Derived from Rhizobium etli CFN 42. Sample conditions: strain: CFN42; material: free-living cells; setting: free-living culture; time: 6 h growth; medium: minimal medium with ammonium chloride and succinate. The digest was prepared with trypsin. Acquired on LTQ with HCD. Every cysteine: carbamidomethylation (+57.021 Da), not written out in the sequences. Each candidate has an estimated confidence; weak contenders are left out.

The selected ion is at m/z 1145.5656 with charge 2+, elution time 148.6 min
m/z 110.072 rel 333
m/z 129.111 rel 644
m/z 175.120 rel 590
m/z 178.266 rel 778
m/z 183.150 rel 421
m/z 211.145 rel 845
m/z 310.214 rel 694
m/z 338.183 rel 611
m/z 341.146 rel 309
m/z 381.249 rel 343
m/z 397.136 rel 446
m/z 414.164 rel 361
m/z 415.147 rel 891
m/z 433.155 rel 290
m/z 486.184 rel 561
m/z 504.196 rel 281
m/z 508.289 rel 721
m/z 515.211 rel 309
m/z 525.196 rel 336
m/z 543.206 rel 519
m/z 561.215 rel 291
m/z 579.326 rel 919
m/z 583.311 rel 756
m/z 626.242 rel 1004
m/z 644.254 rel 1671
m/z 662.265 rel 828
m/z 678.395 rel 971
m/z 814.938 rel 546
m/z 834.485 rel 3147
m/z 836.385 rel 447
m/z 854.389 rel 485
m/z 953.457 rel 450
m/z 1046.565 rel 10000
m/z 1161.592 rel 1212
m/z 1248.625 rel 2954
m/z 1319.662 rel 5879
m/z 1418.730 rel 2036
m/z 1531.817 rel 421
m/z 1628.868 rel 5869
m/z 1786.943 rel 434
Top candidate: ETSDAGTPLVASDPN[+0.9840]GVVAGIYR, 0.98
Calculated mass: 2289.1125 Da | Mass error: +1.8 ppm | Intensity explained: 90% | Bond coverage: 16 of 22 | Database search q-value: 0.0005 | Organism: Rhizobium etli
Fragment assignments: 175.12 y1+; 183.15 internal-PL-CO; 211.15 internal-PL; 310.21 internal-PLV; 338.18 y2+; 381.25 internal-PLVA; 415.15 b4-H2O+; 433.16 b4+; 486.18 b5-H2O+; 504.20 b5+; 508.29 y4+; 543.21 b6-H2O+; 561.22 b6+; 579.33 y5+; 583.31 internal-PLVASD; 644.25 b7-H2O+; 662.27 b7+; 678.40 y6+; 814.94 y16++; 834.49 y8+; 854.39 b9-H2O+; 953.46 b10-H2O+; 1046.57 y10+; 1161.59 y11+; 1248.63 y12+; 1319.66 y13+; 1418.73 y14+; 1531.82 y15+; 1628.87 y16+; 1786.94 y18+